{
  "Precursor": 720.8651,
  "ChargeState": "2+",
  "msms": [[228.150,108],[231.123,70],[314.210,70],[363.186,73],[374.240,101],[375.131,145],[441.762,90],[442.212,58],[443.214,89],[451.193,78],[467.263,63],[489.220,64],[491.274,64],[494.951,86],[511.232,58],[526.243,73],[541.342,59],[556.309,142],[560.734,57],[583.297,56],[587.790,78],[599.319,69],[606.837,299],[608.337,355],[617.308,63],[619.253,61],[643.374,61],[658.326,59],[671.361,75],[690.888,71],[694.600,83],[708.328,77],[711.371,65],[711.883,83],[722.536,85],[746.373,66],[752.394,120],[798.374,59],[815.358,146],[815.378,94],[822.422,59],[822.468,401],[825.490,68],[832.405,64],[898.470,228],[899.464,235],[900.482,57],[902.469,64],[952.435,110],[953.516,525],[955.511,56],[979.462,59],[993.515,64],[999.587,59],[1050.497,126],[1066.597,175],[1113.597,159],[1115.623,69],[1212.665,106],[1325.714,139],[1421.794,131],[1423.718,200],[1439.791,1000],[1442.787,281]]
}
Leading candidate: ENMLMK(+86.04)YAQVK (confidence 0.90)
Mods: hydroxyisobutyrylation on K6 | Chemical formula: C63H105N15O19S2 | Monoisotopic mass: 1439.7153 Da | Precursor neutral mass: 1439.716 Da
Peaks accounted for:
m/z 374.24: y3
m/z 375.13: b3
m/z 599.32: y9^2
m/z 608.34: y5
m/z 619.25: b5
m/z 815.38: b6-18
m/z 822.47: y6
m/z 953.52: y7
m/z 1066.60: y8

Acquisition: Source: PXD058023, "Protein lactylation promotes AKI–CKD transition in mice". The sample is from Mus musculus. Sample conditions: material: kidney. Digestion protease: trypsin. Tandem mass spectra were obtained on timsTOF Pro. Fragments with a clear isotope pattern were recalculated as singly charged ions.